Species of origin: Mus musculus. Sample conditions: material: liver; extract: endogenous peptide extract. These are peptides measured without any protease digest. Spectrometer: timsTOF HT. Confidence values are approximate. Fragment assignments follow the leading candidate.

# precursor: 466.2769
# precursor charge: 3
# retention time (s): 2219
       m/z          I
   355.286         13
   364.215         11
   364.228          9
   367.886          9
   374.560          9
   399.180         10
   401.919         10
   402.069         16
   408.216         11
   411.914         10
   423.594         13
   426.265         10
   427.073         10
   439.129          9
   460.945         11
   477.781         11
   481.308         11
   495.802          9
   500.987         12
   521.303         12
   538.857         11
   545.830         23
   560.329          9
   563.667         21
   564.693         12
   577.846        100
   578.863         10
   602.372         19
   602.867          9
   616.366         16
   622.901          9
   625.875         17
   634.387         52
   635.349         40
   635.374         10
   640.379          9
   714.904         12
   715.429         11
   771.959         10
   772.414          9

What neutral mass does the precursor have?
1395.809 Da; that is (m/z − 1.00728) times 3.

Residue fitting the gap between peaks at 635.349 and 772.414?
The spacing comes out at 137.065. That corresponds to histidine (H), residue mass 137.059.

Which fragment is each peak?
408.22: y3
521.30: y8++
577.85: y9++
616.37: b10++
625.88: y10-NH3++
634.39: y10++
635.35: y5
772.41: y6

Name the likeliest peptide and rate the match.
[Acetyl]-SILRIHAREIF, probability 0.99

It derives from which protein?
Alpha-enolase (Eno1, P17182), residues 2 to 12; the same sequence is also encoded elsewhere (other genes: 1).